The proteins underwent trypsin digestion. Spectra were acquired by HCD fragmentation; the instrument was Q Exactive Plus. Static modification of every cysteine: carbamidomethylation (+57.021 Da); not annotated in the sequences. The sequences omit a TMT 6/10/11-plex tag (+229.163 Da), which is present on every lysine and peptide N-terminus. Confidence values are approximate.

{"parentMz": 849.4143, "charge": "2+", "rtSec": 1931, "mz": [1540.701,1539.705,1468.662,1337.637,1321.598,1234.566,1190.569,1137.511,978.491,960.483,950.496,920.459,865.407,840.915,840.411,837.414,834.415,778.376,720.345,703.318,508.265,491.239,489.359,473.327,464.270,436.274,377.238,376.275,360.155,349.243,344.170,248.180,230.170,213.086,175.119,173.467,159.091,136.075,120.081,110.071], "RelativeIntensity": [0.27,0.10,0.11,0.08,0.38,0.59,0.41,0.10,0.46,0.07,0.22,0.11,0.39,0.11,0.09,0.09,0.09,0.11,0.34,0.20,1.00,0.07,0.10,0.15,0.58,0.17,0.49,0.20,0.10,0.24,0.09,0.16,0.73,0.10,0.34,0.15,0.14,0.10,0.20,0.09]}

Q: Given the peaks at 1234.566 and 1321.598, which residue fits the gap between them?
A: With a residue mass of 87.032, serine (S) matches the gap of 87.032.

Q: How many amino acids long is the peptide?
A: Residue count: 12.

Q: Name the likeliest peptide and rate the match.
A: FSPGCSIPDFWR
Confidence: 0.99

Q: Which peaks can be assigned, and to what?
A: y_1 = 175.119; y_3 = 508.265; y_5 = 720.345; y_7 = 920.459; y_9 = 1137.511; y_10 = 1234.566; y_11 = 1321.598; b_1 = 377.238; b_2 = 464.270; b_5 = 778.376; b_6 = 865.407; b_7 = 978.491; b_9 = 1190.569; b_10 = 1337.637; y_2-NH3 = 344.170; y_3-NH3 = 491.239; y_5-NH3 = 703.318; b_7-H2O = 960.483; a_1 = 349.243; a_2 = 436.274; a_6 = 837.414; a_7 = 950.496; precursor-H2O²⁺ = 840.411; internal-PD = 213.086; internal-PDF = 360.155; imm. F = 120.081; imm. W = 159.091; tag ion = 230.170; precursor-H2O²⁺+i = 840.915

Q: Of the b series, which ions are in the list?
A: b1, b2, b5, b6, b7, b9 and b10.

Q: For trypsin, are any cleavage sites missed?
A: No missed cleavages.

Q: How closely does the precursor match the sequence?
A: Error -5.5 ppm vs. calculated m/z 849.4190.